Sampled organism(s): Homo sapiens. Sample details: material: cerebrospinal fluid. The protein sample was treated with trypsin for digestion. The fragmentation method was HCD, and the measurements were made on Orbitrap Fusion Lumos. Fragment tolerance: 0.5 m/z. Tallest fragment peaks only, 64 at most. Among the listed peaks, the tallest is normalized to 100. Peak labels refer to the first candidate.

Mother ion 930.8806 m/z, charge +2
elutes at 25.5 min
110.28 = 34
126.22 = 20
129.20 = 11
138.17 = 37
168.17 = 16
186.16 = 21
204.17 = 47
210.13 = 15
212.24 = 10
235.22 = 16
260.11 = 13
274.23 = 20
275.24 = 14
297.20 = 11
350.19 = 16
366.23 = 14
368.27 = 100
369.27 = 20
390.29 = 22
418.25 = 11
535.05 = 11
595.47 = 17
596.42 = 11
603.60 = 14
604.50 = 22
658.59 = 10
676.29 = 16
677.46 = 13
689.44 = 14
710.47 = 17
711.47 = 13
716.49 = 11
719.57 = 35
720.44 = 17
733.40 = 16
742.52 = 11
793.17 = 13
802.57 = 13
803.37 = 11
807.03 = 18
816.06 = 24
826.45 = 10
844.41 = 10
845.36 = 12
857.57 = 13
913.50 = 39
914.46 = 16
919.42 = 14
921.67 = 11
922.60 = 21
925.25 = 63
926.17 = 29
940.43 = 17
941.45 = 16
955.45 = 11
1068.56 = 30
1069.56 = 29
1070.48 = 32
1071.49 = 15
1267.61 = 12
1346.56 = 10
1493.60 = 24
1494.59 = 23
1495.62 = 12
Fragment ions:
* 676.29 = y5
* 733.40 = y6 +G
* 1267.61 = y11
* 1493.60 = y13 +PE
* 816.06 = y14²⁺ +H
* 368.27 = b3 +VMH
* 826.45 = b7
* 940.43 = b8 +N
* 719.57 = b13²⁺
* 857.57 = b15²⁺ +FE
* 350.19 = b3-H2O
* 110.28 = immonium H
* 369.27 = b3+i
* 1494.59 = y13+i
First choice: VMHPETMNTSGHDFEE - 99%
Mass error: +0.6 ppm
Matched intensity: 28%
Cleavages seen: 9 of 15
Protein match: Neuroserpin (SERPINI1, Q99574)
Location: 394-409
Protein's organism: Homo sapiens
Neutral mass: 1859.747 Da